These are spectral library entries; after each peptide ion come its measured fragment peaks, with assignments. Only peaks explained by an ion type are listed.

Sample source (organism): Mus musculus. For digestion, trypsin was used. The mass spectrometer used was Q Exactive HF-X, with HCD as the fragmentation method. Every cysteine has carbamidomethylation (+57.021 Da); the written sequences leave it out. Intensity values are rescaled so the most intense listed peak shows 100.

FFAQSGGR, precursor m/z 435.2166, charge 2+
120.08	100	F immonium
158.09	4	y1-NH3+
175.12	11	y1+
191.12	3	internal FA-CO
200.10	4	internal AQ
219.11	3	internal FA
267.15	58	a2+
272.13	3	y3-NH3+
289.16	5	y3+
295.14	17	b2+
359.17	7	y4-NH3+
376.19	20	y4+
486.24	5	y5-H2O+
487.23	8	y5-NH3+
504.25	20	y5+
557.28	3	y6-H2O+
558.27	4	y6-NH3+
575.29	87	y6+
722.36	17	y7+
ID confidence: very high

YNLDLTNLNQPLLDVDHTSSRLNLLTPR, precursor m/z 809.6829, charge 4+
136.08	45	Y immonium
183.15	10	internal PL-CO
199.18	14	internal LL-CO
200.14	14	internal NL-CO
201.12	8	internal LD-CO
211.14	9	internal PL
216.10	14	internal TN
227.18	9	internal LL
228.13	21	internal NL
229.12	10	internal LD
243.11	9	internal NQ
250.12	6	a2+
261.09	11	b2-NH3+
278.11	60	b2+
311.17	5	internal LTN-H2O
329.18	9	internal LTN
343.16	7	internal NLD
391.20	10	b3+
489.20	6	b4-NH3+
506.22	14	b4+
619.31	5	b5+
629.36	5	y11++
683.05	20	y18+++
697.90	40	y12++
755.41	7	y13++
755.91	8	y13++ 13C
804.94	22	y14++
862.46	28	y15++
919.00	23	y16++
947.48	7	b8+
975.54	12	y17++
1015.06	5	y18-H2O++
1015.56	13	y18-NH3++
1024.07	100	y18++
1079.59	10	y19-NH3++
1088.10	12	y19++
1145.12	18	y20++
1201.66	5	y21++
ID confidence: very high

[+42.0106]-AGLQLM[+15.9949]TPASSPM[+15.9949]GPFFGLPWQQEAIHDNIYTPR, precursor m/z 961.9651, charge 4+
256.17	46	a3+
272.17	22	y2+
284.16	86	b3+
299.17	17	internal GLQ
302.12	11	internal PM[+15.9949]G
362.18	11	internal LM[+15.9949]T
373.22	17	y3+
412.22	47	b4+
508.25	15	y8++
525.30	49	b5+
536.29	13	y4+
669.30	9	internal PWQQE
672.34	12	b6+
763.41	23	y6+
773.39	9	b7+
878.43	21	y7+
910.78	10	y23+++
911.11	26	y23+++ 13C
934.46	100	y15++
1015.50	32	y8+
1019.51	29	y17++
1093.04	14	y18++
1128.58	14	y9+
1199.62	14	y10+
1215.12	14	y20++
1243.62	12	y21++
1328.66	9	y11+
1456.72	14	y12+
1867.90	18	y15+
ID confidence: very high

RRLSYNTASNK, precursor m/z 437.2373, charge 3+
129.10	100	y1-H2O+
130.09	34	y1-NH3+
136.08	18	Y immonium
147.11	29	y1+
244.13	9	y2-NH3+
261.16	10	y2+
331.16	3	y3-NH3+
348.19	9	y3+
387.20	3	b6-NH3++
395.72	20	b6++
409.27	3	b3-NH3+
431.23	7	parent-H2O+++
431.56	25	parent-NH3+++
446.24	48	b7++
472.76	8	b8-H2O++
481.76	41	b8++
496.30	7	b4-NH3+
516.27	31	b9-H2O++
520.28	5	y5+
525.28	49	b9++
568.30	17	y10-H2O++
573.29	8	b10-H2O++
573.79	14	b10-NH3++
582.30	43	b10++
659.36	10	b5-NH3+
773.41	9	b6-NH3+
874.45	6	b7-NH3+
ID confidence: very high

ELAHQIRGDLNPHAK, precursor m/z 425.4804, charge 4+
129.10	23	y1-H2O+
130.09	12	y1-NH3+
147.11	18	y1+
181.11	11	internal AH-CO
200.14	6	y2-H2O+
207.12	11	internal PH-CO
209.10	40	internal AH
215.14	43	a2+
218.15	20	y2+
225.12	5	b2-H2O+
226.63	33	y4++
235.12	34	internal PH
243.13	7	b2+
306.16	7	internal PHA
355.21	22	y3+
364.95	5	y13++++
420.98	16	parent-H2O++++
421.23	9	parent-NH3++++
433.22	11	b4-H2O+
434.25	5	y4-H2O+
442.24	6	internal IRGD
452.26	40	y4+
462.58	27	y12+++
486.26	9	y13+++
501.76	100	b9-H2O++
510.76	13	b9++
558.30	19	b10-H2O++
560.81	6	y10++
561.27	8	b5-H2O+
615.32	21	b11-H2O++
615.82	22	b11-NH3++
624.84	21	y11++
693.37	6	y12++
1002.51	5	b9-H2O+
ID confidence: very high